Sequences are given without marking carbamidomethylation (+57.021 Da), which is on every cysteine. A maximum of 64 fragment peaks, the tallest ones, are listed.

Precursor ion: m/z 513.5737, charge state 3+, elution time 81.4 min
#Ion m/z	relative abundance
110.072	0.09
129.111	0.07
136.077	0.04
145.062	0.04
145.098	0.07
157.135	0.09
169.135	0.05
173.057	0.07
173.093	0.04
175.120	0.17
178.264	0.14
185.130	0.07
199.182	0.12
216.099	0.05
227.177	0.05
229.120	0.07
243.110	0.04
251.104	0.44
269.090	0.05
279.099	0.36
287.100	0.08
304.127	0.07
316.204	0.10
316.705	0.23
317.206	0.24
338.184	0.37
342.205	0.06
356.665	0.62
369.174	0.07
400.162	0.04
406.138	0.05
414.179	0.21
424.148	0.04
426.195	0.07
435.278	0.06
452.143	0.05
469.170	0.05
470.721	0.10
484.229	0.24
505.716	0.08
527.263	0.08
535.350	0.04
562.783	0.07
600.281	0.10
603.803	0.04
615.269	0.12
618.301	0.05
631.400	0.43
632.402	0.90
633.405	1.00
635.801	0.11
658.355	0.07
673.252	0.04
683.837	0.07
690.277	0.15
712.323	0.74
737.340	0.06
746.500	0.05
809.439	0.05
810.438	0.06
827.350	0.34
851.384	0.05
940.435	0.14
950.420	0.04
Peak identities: y1 +R at 175.120, y4 +GHD at 484.229, y5 +M at 615.269, y6 +P at 712.323, y6^2 at 356.665, y7 +D at 827.350, y7^2 at 414.179, y8 +I at 940.435, y8^2 at 470.721, y9^2 +L at 527.263, y10^2 +A at 562.783, y12^2 +NQ at 683.837, b2 +DG at 173.057, b3 +N at 287.100, y11-NH3^2 at 618.301, b3-H2O at 269.090, b5-NH3 at 469.170, a2 at 145.062, internal-LID at 342.205, Imm-H at 110.072
Assignment: DGNQALIDPMGHDR
ID confidence: 0.99
Lower-ranked matches: none close
Modified residues: none | Elemental formula: C62H99N21O23S | Calculated monoisotopic mass: 1537.6943 Da | Mass error: +3.2 ppm | From protein: 2-isopropylmalate synthase (leuA2, Q2K5Q2)

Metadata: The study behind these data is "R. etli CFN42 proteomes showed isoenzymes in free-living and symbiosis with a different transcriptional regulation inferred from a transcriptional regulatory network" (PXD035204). Organism: Rhizobium etli CFN 42. Conditions of this sample: strain: CFN42; material: bacteroids from root nodules; setting: symbiosis with Phaseolus vulgaris; time: 18 days post-inoculation. Digestion of the proteins employed trypsin. Mass spectrometer: LTQ. Fragmentation method: HCD.